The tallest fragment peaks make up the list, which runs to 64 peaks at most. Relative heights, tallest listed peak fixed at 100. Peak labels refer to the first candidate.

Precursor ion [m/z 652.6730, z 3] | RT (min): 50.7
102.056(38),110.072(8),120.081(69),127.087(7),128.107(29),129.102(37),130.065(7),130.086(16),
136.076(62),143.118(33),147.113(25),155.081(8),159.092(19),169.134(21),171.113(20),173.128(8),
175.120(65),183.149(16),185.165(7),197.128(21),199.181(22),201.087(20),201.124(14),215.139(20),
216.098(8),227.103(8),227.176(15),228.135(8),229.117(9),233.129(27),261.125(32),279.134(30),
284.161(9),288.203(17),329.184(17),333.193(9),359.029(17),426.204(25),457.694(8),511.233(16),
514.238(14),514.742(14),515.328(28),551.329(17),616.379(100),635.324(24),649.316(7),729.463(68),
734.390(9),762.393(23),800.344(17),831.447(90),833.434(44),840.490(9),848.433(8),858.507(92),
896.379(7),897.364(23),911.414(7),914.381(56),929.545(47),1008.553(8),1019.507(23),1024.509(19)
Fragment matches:
175.120	y1
288.203	y2
515.328	y4
616.379	y5
729.463	y6
858.507	y7
929.545	y8
171.113	b1
800.344	b6
914.381	b7
457.694	b7²⁺
514.238	b8²⁺
840.490	y7-H2O
896.379	b7-H2O
897.364	b7-NH3
143.118	a1
329.184	int(ITN)
102.056	imm. E
514.742	b8²⁺ M+1
Proposed peptide: (+42.01)-KQEQEDNLAEITNLLR, probability 99%
Mods: acetylation on the N-terminus
Monoisotopic mass: 1954.9960 Da
Error: +0.6 ppm
Share of listed intensity explained: 42%
Backbone bonds with an ion: 10 of 15
Source protein: RIB43A-like with coiled-coils protein 2 (RIBC2, Q9H4K1)
Residues: 238-253
Observed mass: 1954.997 Da
Residues the ladder does not order: Q2-D6, N13-L14

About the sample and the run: The sample was sourced from Homo sapiens. The sample: material: ejaculated spermatozoa. The peptides result from digestion with trypsin. Ion dissociation was performed by HCD.